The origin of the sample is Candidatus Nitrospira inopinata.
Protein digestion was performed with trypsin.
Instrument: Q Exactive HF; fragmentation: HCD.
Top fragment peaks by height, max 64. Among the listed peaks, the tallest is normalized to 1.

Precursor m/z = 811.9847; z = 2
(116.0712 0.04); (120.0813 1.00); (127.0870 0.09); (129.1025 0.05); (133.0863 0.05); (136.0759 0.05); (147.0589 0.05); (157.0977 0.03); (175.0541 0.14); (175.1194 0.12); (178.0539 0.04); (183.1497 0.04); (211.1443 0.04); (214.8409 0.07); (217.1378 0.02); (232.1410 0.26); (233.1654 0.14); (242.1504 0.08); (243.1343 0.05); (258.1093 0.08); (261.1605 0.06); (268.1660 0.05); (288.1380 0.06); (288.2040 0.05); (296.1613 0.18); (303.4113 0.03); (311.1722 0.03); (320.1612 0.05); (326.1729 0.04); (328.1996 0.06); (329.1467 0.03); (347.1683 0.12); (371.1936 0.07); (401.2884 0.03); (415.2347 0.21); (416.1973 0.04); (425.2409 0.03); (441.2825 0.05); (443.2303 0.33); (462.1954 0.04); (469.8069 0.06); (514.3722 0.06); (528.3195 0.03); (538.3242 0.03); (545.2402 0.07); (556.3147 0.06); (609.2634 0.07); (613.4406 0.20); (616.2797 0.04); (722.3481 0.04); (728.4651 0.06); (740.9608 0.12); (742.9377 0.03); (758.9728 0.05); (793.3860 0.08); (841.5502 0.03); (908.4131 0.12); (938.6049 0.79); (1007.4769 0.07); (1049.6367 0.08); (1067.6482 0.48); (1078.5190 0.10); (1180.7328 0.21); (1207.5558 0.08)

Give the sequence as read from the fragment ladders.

The neutral mass of the precursor (m/z 811.9847, 2+) is 1621.955 Da.

y series (read from the C-terminus; start 19.018, water plus a proton):
y1 175.1194: +156.1016 = R
y2 288.2040: +113.0846 = L/I
y3 401.2884: +113.0844 = L/I
y4 514.3722: +113.0838 = L/I
y5 613.4406: +99.0684 = V
y6 728.4651: +115.0245 = D
y7 841.5502: +113.0851 = L/I
y8 938.6049: +97.0547 = P
y9 1067.6482: +129.0433 = E
y10 1180.7328: +113.0846 = L/I
From the final y ion to the whole peptide (MH+): 442.23 = a gap (residues unknown)

With a proton (1.007) as the starting point, the b ladder from the N-terminus reads:
b? 296.1613: +295.1540 = a gap (residues unknown)
b? 443.2303: +147.0690 = F
b? 556.3147: +113.0844 = L/I

Combined: {295.1540}FLEPLDVLLLR. These steps give only the mass of each gap. L is written for L/I.

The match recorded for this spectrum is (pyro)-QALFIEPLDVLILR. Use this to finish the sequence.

The gap of 295.1540 is (pyro)-QAL, calculated 295.153.
Calculated mass 1621.944 Da; observed 1621.955 Da.

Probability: 99%
Fragment annotation:
120.0813 imm(F)
938.6049 y8
1067.6482 y9
443.2303 b4
1180.7328 y10
415.2347 a4
613.4406 y5
296.1613 b3
233.1654 internal-LF-CO
175.1194 y1
1049.6367 y9-H2O
261.1605 internal-LF
514.3722 y4
728.4651 y6
469.8069 y8++
556.3147 b5
243.1343 internal-IE
268.1660 a3
288.2040 y2
326.1729 internal-PLD
183.1497 internal-PL-CO
211.1443 internal-PL
401.2884 y3
538.3242 internal-PLDVL
528.3195 a5
841.5502 y7
425.2409 internal-PLDV